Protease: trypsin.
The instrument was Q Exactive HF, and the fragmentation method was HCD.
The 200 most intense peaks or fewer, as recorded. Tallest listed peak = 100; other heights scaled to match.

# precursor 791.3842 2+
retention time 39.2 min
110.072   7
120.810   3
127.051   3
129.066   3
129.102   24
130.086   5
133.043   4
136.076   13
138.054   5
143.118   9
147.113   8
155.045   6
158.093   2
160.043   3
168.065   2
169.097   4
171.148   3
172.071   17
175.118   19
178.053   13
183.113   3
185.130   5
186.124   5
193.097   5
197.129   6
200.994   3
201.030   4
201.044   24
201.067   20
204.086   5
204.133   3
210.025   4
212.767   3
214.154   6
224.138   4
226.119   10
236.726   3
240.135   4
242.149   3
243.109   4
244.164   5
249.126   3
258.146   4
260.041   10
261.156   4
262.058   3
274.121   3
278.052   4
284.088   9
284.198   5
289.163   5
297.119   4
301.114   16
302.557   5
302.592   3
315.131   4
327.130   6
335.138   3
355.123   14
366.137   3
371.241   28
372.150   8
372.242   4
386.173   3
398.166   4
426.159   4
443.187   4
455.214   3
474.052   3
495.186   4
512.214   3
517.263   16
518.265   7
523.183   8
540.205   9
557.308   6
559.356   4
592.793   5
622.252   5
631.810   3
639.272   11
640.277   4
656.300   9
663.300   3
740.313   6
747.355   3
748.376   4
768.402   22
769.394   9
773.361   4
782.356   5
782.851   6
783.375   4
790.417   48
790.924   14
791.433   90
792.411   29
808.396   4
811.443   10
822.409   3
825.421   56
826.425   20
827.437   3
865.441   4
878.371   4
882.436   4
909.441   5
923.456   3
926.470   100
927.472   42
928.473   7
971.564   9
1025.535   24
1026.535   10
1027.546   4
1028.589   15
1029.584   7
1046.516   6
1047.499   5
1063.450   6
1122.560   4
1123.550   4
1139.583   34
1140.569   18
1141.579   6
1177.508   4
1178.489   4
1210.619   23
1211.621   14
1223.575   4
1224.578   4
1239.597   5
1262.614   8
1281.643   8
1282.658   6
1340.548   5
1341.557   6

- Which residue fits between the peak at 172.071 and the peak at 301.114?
  The gap amounts to 129.043; the matching residue is glutamate (E) at residue mass 129.043.

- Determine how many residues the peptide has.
  Residue count: 16.

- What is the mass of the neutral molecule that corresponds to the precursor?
  1580.754 Da, i.e. (m/z − 1.00728) × 2.

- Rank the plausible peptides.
  1. GNEAANVTGPNGEPVR: 0.99

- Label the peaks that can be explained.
  y9+ = 926.470, y8+ = 825.421, y9+ iso1 = 927.472, y11+ = 1139.583, y3+ = 371.241, y10+ = 1025.535, y12+ = 1210.619, y7+ = 768.402, y8+ iso1 = 826.425, y1+ = 175.118, b2+ = 172.071, b3+ = 301.114, b4-NH3+ = 355.123, y12+ iso1 = 1211.621, b7-NH3+ = 639.272, y10+ iso1 = 1026.535, b3-NH3+ = 284.088, b7+ = 656.300, b6-NH3+ = 540.205, b4+ = 372.150, y13+ = 1281.643, y9+ iso2 = 928.473, y5+ = 557.308, b8-NH3+ = 740.313, b2-NH3+ = 155.045, PV internal = 197.129, y13+ iso1 = 1282.658, y9-NH3+ = 909.441, PNGE internal = 398.166, y8-NH3+ = 808.396, b5-NH3+ = 426.159, b5+ = 443.187, y10+ iso2 = 1027.546, VTG internal = 258.146, y3+ iso1 = 372.242, VTG-H2O internal = 240.135, y11-NH3+ = 1122.560, b7-NH3+ iso1 = 640.277, NEA internal = 315.131, NEA-H2O internal = 297.119, y1-NH3+ = 158.093